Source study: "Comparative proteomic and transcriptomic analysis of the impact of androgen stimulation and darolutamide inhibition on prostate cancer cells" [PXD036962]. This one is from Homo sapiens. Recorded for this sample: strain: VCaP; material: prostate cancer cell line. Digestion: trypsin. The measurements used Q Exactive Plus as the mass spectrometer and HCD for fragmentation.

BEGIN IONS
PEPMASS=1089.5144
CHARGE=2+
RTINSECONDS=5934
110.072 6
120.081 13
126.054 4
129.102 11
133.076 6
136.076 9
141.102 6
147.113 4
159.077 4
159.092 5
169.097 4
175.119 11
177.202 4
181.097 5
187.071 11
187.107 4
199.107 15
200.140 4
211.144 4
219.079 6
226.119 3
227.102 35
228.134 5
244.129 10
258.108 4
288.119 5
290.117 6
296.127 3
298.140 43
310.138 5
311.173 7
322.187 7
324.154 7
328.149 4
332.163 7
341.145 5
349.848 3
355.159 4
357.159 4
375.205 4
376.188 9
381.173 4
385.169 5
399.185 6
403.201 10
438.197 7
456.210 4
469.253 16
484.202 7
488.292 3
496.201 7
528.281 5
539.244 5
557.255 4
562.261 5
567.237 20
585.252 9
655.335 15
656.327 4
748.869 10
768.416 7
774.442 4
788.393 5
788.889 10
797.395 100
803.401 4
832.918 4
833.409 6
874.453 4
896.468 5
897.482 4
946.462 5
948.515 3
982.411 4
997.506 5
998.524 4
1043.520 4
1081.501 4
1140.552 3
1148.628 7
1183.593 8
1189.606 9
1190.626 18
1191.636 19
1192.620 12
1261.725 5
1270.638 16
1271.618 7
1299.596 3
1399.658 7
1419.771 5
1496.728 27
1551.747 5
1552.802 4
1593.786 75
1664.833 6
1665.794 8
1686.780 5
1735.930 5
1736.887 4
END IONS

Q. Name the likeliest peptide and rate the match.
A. GETPEAPPESWTQLWFFR
Est. probability: 0.99

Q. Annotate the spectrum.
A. 797.40 is y12++, 1593.79 is y12, 298.14 is internal-PEA, 227.10 is internal-PE, 1496.73 is y11, 567.24 is b6-H2O, 1270.64 is y9, 469.25 is y3, 199.11 is internal-TP, 655.34 is y4, 120.08 is immonium F, 175.12 is y1, 187.07 is b2, 748.87 is y11++, 788.89 is y12-NH3++, 585.25 is b6, 1183.59 is y8, 324.15 is internal-PPE, 322.19 is y2, 1399.66 is y10, 496.20 is b5-H2O, 768.42 is y5, 399.19 is internal-TPEA, 141.10 is internal-AP-CO, 1664.83 is y13, 788.39 is y12-H2O++, 159.09 is immonium W, 288.12 is b3, 181.10 is internal-TP-H2O, 896.47 is y6, 385.17 is b4, 310.14 is internal-ETP-H2O, 169.10 is internal-AP, 328.15 is internal-ETP, 832.92 is y13++, 159.08 is a2, 557.26 is a6